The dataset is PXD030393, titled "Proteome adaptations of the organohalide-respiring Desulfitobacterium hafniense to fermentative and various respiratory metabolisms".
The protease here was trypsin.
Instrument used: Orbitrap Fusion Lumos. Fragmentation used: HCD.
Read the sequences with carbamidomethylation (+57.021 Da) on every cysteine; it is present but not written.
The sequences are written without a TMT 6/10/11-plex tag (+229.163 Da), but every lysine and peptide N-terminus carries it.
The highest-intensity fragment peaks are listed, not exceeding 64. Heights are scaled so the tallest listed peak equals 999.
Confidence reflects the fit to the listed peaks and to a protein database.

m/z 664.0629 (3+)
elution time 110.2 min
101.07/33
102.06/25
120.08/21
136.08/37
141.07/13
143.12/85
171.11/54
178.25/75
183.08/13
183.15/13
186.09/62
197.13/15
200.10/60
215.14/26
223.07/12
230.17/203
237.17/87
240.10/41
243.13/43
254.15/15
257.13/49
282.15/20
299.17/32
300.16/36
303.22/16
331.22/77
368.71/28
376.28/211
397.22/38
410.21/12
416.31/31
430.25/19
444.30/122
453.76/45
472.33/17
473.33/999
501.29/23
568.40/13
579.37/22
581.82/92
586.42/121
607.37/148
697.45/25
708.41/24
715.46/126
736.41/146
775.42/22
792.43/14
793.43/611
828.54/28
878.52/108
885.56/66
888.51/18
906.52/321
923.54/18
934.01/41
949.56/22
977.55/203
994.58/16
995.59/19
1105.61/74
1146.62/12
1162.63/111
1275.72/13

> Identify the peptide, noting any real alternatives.
TLYEGLAQGLELPK
Match confidence: 0.99

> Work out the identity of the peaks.
* 376.28 = y1
* 473.33 = y2
* 237.17 = y2²⁺
* 586.42 = y3
* 715.46 = y4
* 828.54 = y5
* 885.56 = y6
* 331.22 = b1
* 444.30 = b2
* 607.37 = b3
* 736.41 = b4
* 793.43 = b5
* 906.52 = b6
* 977.55 = b7
* 1105.61 = b8
* 1162.63 = b9
* 1275.72 = b10
* 568.40 = y3-H2O
* 697.45 = y4-H2O
* 775.42 = b5-H2O
* 888.51 = b6-H2O
* 303.22 = a1
* 416.31 = a2
* 579.37 = a3
* 708.41 = a4
* 878.52 = a6
* 949.56 = a7
* 995.59 = precursor²⁺
* 143.12 = internal-GL-CO
* 171.11 = internal-GL
* 186.09 = internal-QG
* 200.10 = internal-AQ
* 215.14 = internal-LE-CO
* 243.13 = internal-LE
* 257.13 = internal-AQG
* 282.15 = internal-EGL-H2O
* 299.17 = internal-QGL
* 300.16 = internal-EGL
* 101.07 = imm. Q
* 102.06 = imm. E
* 136.08 = imm. Y
* 230.17 = whole tag

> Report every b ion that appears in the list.
b1, b2, b3, b4, b5, b6, b7, b8, b9 and b10.

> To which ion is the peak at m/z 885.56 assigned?
The ion observed at m/z 885.56 is y6. It represents the last 6 residues (GLELPK), charge 1+.

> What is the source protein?
Chromosome segregation ATPase-like protein (Dhaf_0670, B8FVU9), residues 676 to 689.

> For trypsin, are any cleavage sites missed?
The peptide contains none.